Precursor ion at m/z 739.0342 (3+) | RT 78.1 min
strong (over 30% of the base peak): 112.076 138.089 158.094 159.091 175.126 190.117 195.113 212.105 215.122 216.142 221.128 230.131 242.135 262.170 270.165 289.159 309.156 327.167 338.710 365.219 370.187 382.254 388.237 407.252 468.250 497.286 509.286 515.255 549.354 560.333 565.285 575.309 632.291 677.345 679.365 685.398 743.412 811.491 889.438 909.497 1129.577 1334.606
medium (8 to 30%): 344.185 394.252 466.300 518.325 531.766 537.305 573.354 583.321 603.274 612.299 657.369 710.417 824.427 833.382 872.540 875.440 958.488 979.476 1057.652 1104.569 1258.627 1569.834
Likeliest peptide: WALPGGWLPPHEELEDAAAR
Conf.: 60%
Observed mass: 2214.081 Da
Peak identities:
y4: 388.237
y6: 632.291
y18(2+): 979.476
y1-NH3: 158.094
a2: 230.131
immonium W: 159.091

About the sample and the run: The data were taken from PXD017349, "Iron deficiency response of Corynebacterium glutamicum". Biological source: Corynebacterium glutamicum ATCC 13032. Conditions of this sample: strain: ATCC 13032; genotype: wild type; material: cells; medium: glucose minimal medium; time: late exponential phase; treatment: regular iron; dose: 36 µM iron. Proteolysis: trypsin. The instrument used was TripleTOF 6600.